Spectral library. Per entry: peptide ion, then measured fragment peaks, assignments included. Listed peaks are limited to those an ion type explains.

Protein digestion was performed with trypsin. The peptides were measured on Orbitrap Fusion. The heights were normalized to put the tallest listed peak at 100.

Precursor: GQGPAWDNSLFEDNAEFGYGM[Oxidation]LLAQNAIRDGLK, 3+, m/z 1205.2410
1714.814:12 "y31(2+)"
1602.260:35 "y28(2+)"
1509.720:100 "y27(2+)+i"
1509.222:48 "y27(2+)"
1500.718:14 "y27-17(2+)"
1451.723:31 "y26(2+)"
1443.190:14 "y26-17(2+)"
1394.685:29 "y25(2+)"
1351.172:22 "y24(2+)"
1294.627:66 "y23(2+)"
1262.632:26 "y23-64(2+)"
1221.095:27 "y22(2+)"
1199.575:33 "precursor-17(3+)"
1198.698:15 "y11"
1156.572:38 "y21(2+)"
1143.545:42 "y31(3+)"
1099.559:37 "y20(2+)+i"
1099.061:20 "y20(2+)"
1085.604:33 "y10"
1006.519:13 "y18(2+)"
941.998:23 "y17(2+)"
868.965:21 "y16(2+)+i"
868.467:18 "y16(2+)"
772.467:12 "y7"
758.417:20 "y14(2+)"
656.396:12 "y12(2+)"
597.281:24 "b6"
580.258:20 "b6-17"
569.284:14 "a6"
543.301:15 "y10(2+)"
470.205:14 "int PAWD"
411.197:17 "b5"
394.174:23 "b5-17"
317.218:30 "y3"
169.061:15 "b2-17"
Match probability: 99%